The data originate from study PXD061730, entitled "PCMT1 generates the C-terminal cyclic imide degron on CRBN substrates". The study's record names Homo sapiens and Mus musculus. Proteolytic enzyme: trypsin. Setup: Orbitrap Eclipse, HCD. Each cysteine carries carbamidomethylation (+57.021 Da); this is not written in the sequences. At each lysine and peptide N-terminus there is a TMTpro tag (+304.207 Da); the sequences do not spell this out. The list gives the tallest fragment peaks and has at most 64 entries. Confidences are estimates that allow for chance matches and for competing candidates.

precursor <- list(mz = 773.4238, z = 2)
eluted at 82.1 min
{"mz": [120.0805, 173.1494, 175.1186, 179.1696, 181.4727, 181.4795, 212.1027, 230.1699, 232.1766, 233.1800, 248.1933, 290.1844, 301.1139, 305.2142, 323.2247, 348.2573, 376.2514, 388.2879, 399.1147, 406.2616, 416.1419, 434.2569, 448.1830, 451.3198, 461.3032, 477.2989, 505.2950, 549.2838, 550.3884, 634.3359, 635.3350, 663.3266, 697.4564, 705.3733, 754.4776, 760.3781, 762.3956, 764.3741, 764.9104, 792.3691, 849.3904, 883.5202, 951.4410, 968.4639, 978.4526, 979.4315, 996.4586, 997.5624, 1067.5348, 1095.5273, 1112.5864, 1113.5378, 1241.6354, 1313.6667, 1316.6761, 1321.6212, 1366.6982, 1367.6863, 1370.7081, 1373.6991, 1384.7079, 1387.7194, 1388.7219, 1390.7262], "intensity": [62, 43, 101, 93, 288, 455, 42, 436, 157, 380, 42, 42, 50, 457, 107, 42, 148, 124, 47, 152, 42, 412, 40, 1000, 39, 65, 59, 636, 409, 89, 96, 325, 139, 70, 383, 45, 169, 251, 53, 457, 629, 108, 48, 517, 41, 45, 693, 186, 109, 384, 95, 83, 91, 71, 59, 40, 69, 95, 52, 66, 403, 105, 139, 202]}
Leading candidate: EDNEGFVK
Confidence: almost certain, 99%
Lower-ranked matches: none
Mods: only the fixed ones | Molecular formula: C56[13C]14H110N12[15N]4O22 | Theoretical neutral mass: 1544.8332 Da | Intensity explained: 63% | Bond coverage: 7 of 7 | Protein match: C-Jun-amino-terminal kinase-interacting protein 4 (Spag9, Q58A65) | Organism: Mus musculus | Residues whose order the peaks leave open: none
Annotation: 451.3198: y1, 550.3884: y2, 697.4564: y3, 754.4776: y4, 883.5202: y5, 997.5624: y6, 1112.5864: y7, 434.2569: b1, 549.2838: b2, 663.3266: b3, 792.3691: b4, 849.3904: b5, 996.4586: b6, 1095.5273: b7, 978.4526: b6-H2O, 979.4315: b6-NH3, 406.2616: a1, 635.3350: a3, 764.3741: a4, 968.4639: a6, 1067.5348: a7, 764.9104: parent-NH3 2+, 301.1139: internal-NEG, 416.1419: internal-DNEG, 448.1830: internal-NEGF, 120.0805: immonium F, 305.2142: tag ion